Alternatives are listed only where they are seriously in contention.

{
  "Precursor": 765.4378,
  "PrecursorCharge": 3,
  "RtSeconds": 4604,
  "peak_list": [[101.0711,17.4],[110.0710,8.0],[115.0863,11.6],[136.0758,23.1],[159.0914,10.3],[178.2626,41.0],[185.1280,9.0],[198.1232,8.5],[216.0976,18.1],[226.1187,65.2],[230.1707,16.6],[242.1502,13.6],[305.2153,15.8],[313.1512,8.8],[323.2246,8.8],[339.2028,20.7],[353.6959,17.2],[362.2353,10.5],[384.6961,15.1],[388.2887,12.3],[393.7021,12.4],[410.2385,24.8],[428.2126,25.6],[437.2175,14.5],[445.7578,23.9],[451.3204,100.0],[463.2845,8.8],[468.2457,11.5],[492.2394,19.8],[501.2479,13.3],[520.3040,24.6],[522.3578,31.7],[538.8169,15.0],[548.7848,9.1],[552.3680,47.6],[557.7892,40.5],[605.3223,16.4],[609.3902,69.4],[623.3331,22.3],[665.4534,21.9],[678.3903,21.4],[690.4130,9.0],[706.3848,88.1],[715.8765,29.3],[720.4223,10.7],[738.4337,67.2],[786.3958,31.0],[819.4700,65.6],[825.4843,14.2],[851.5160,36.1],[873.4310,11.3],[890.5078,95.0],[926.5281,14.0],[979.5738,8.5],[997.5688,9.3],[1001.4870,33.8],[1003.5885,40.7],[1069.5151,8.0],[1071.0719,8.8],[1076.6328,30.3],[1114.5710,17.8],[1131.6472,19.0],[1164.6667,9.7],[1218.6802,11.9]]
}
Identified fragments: y1 at 451.32, y2 at 522.36, y3 at 609.39, y4 at 738.43, y5 at 851.52, y6 at 979.57, y7 at 1076.63, y7++ at 538.82, b1 at 362.24, b2 at 463.28, b3 at 520.30, b4 at 706.38, b5 at 819.47, b6 at 890.51, b7 at 1003.59, b8 at 1131.65, b9 at 1218.68, y4-H2O at 720.42, a4 at 678.39, LA internal at 185.13, PQ-CO internal at 198.12, QS internal at 216.10, PQ internal at 226.12, LQ internal at 242.15, QSP internal at 313.15, PQI internal at 339.20, PQIE internal at 468.25, immonium Q at 101.07, immonium W at 159.09, intact tag at 305.22
Candidate peptides:
1. [+304.2071]-GTGWLALQSPQIESAK[+304.2071], probability 99%
Modified residues: a TMTpro tag on the N-terminus and a TMTpro tag on K16
Calculated monoisotopic mass: 2293.2927 Da
Intensity explained: 60%
Bond coverage: 15 of 15
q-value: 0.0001
Protein's organism: Mus musculus
Order not shown by the fragments: none

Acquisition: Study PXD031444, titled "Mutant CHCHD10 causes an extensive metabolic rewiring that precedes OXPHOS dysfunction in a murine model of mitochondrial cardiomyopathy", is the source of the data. Organism: Mus musculus. Recorded for this sample: material: heart. The sample was digested using trypsin. Acquisition details: instrument Orbitrap Fusion Lumos, fragmentation HCD.